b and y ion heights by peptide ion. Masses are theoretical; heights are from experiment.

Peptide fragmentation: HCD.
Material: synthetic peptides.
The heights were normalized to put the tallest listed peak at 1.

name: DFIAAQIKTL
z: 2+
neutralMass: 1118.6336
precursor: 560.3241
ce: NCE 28
m/z (Th)	INTENSITY	Annotation
132.102	0.08	y(1)
233.150	0.26	y(2)
263.103	1.00	b(2)
337.216	0.01	y(6)++
361.245	0.29	y(3)
376.187	0.41	b(3)
429.276	0.10	y(8)++
447.224	0.16	b(4)
474.329	0.13	y(4)
518.261	0.08	b(5)
602.387	0.11	y(5)
646.320	0.09	b(6)
673.424	0.35	y(6)
744.461	0.66	y(7)
759.404	0.08	b(7)
857.545	0.25	y(8)
988.546	0.06	b(9)
//

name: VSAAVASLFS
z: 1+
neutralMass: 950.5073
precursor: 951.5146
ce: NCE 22
m/z (Th)	INTENSITY	Annotation
253.118	0.04	y(2)
329.182	0.20	b(4)
428.250	0.31	b(5)
453.234	0.03	y(4)
499.287	0.46	b(6)
524.271	0.17	y(5)
586.320	0.30	b(7)
623.340	0.11	y(6)
694.377	0.04	y(7)
699.404	1.00	b(8)
765.414	0.03	y(8)
846.472	0.71	b(9)
//

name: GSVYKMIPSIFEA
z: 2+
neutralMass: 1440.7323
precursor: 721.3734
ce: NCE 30
m/z (Th)	INTENSITY	Annotation
145.061	0.05	b(2)
219.098	0.19	y(2)
244.129	0.08	b(3)
366.166	0.35	y(3)
407.193	0.09	b(4)
438.736	0.06	b(8)++
482.252	0.10	b(9)++
535.287	0.10	b(5)
538.794	0.05	b(10)++
663.335	0.60	y(6)
666.328	0.43	b(6)
779.412	0.98	b(7)
963.497	0.43	b(9)
1076.581	1.00	b(10)
1223.649	0.20	b(11)
//

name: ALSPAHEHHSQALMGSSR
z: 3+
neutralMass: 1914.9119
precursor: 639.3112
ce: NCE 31
m/z (Th)	INTENSITY	Annotation
175.119	0.06	y(1)
185.128	0.48	b(2)
272.160	0.15	b(3)
349.183	0.02	y(3)
369.213	0.02	b(4)
406.204	0.25	y(4)
490.738	0.04	b(9)++
534.255	0.05	b(10)++
537.245	0.58	y(5)
598.284	0.17	b(11)++
605.791	0.17	y(11)++
633.802	0.11	b(12)++
650.329	0.29	y(6)
670.312	0.11	y(12)++
690.344	0.05	b(13)++
706.352	0.05	b(7)
721.366	0.33	y(7)
738.842	0.47	y(13)++
774.360	0.36	y(14)++
822.887	1.00	y(15)++
843.411	0.11	b(8)
849.425	0.24	y(8)
866.403	0.94	y(16)++
922.945	0.03	y(17)++
936.457	0.49	y(9)
980.470	0.03	b(9)
1073.516	0.25	y(10)
1210.575	0.15	y(11)
1339.617	0.08	y(12)
//

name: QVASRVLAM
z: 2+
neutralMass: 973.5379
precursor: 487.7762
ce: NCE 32
m/z (Th)	INTENSITY	Annotation
150.058	0.38	y(1)
221.095	0.21	y(2)
228.134	0.06	b(2)
413.251	0.06	b(8)++
589.349	0.04	y(5)
641.373	0.01	b(6)
676.381	0.19	y(6)
747.418	1.00	y(7)
754.457	0.03	b(7)
825.494	0.04	b(8)
846.487	0.10	y(8)
//

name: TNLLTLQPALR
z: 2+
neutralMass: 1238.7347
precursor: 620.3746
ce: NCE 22
m/z (Th)	INTENSITY	Annotation
175.119	0.05	y(1)
216.098	0.48	b(2)
288.203	0.02	y(2)
329.182	0.72	b(3)
442.266	0.28	b(4)
456.293	0.59	y(4)
512.829	0.07	y(9)++
543.314	0.14	b(5)
584.352	0.38	y(5)
656.398	0.09	b(6)
697.436	0.41	y(6)
784.456	0.11	b(7)
798.483	1.00	y(7)
911.567	0.54	y(8)
1024.651	0.20	y(9)
1065.630	0.02	b(10)
//

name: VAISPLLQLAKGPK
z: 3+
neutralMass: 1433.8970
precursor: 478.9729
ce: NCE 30
m/z (Th)	INTENSITY	Annotation
171.113	0.69	b(2)
301.187	0.03	y(3)
427.777	0.09	y(8)++
484.319	0.22	y(9)++
532.845	0.25	y(10)++
567.866	0.07	b(11)++
576.361	0.22	y(11)++
581.366	0.06	b(6)
613.403	0.26	y(6)
632.903	1.00	y(12)++
668.422	0.49	y(13)++
741.462	0.05	y(7)
854.546	0.40	y(8)
967.630	0.34	y(9)
//